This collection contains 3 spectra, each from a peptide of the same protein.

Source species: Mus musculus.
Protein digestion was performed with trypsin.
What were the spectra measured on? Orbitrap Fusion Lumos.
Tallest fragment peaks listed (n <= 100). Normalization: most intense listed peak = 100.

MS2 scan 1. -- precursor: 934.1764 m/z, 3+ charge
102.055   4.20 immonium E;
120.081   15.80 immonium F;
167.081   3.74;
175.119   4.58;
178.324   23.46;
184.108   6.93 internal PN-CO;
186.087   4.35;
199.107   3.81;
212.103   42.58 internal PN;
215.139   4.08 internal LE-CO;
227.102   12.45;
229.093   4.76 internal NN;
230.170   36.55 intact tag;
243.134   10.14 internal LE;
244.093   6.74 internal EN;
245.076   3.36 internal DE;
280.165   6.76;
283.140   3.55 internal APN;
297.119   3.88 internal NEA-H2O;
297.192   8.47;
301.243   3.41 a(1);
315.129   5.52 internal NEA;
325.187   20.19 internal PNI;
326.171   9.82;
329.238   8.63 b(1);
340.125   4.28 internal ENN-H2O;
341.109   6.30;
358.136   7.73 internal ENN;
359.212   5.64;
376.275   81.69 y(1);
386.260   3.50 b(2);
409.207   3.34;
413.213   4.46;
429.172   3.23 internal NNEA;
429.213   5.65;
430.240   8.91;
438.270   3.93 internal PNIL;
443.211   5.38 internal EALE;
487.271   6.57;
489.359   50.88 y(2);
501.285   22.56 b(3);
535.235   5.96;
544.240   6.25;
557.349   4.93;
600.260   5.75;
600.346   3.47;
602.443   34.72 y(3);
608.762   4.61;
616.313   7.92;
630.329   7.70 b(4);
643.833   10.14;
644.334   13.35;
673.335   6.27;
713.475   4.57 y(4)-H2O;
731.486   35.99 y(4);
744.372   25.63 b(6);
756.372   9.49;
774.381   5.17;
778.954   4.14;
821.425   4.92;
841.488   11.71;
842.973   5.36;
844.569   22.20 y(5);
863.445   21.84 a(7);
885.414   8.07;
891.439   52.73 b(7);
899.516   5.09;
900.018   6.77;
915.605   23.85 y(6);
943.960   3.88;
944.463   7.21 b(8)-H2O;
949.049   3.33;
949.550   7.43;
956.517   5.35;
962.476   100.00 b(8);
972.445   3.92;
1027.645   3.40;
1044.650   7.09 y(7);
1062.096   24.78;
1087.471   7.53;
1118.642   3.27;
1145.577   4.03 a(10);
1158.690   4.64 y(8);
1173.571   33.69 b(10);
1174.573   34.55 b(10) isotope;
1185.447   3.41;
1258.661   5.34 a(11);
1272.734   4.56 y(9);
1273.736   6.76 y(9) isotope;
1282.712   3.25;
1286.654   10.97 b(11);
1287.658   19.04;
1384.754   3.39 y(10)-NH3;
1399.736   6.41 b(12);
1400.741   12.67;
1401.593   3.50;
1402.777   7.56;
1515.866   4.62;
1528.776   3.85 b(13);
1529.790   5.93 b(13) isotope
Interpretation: (tmt)-VGDEGGFAPNILENNEALELLK(tmt) (very high)

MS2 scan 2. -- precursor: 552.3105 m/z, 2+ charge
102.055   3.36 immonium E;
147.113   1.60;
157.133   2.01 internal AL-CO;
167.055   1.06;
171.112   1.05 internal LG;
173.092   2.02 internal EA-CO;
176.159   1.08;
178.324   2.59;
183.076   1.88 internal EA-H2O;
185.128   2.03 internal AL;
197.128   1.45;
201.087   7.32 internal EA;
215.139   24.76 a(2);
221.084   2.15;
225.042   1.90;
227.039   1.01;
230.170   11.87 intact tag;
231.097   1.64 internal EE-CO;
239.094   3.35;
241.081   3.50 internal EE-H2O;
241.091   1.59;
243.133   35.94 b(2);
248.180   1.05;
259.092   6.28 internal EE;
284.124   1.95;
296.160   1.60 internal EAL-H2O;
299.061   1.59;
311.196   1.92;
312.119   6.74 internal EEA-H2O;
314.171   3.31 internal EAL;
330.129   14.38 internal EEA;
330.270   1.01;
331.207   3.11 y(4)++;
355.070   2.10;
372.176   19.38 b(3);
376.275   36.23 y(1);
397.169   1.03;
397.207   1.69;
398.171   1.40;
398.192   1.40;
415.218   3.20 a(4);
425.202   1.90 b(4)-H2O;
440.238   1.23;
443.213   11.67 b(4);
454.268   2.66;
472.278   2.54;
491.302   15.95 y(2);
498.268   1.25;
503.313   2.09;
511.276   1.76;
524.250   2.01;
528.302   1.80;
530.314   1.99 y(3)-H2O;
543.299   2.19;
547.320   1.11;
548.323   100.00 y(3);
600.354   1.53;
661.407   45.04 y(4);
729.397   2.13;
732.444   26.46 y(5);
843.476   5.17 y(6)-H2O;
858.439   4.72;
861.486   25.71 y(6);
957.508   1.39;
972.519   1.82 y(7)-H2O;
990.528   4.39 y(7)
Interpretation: IEEALGDK(tmt) (very high)

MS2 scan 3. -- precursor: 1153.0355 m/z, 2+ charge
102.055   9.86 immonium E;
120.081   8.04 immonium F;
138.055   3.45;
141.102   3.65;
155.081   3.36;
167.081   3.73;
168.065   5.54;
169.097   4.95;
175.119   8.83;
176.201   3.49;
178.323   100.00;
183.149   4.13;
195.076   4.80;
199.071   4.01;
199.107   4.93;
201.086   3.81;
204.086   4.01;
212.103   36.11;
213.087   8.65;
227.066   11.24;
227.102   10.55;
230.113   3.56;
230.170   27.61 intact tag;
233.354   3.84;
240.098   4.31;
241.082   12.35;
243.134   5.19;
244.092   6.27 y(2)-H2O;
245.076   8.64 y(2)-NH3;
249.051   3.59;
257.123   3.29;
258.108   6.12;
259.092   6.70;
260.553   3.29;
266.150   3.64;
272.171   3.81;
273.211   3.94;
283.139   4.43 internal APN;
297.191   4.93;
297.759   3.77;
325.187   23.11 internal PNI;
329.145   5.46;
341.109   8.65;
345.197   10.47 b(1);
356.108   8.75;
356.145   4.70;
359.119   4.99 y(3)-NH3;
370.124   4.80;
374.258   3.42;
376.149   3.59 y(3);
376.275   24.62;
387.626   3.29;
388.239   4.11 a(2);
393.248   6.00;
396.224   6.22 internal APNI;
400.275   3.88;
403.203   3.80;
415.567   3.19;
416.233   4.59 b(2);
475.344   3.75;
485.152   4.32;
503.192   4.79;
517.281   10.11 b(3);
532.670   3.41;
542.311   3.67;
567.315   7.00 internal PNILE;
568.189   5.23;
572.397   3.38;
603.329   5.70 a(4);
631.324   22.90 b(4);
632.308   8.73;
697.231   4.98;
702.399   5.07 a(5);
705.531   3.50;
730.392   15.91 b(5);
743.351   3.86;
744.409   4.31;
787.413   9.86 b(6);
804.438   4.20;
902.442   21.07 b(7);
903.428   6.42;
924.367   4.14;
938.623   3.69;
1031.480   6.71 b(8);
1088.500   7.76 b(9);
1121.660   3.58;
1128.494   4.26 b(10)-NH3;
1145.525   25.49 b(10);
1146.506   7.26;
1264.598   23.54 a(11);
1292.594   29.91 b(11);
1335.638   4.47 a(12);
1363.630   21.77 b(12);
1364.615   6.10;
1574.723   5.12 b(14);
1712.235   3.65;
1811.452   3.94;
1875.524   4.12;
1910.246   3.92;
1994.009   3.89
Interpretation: (tmt)-DATNVGDEGGFAPNILENNE (very high)

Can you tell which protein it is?
Beta-enolase (Eno3, P21550).

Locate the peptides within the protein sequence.
DATNVGDEGGFAPNILENNE (203-222), VGDEGGFAPNILENNEALELLK (207-228), IEEALGDK (413-420).

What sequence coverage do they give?
covered=34; length=434 residues; coverage=8%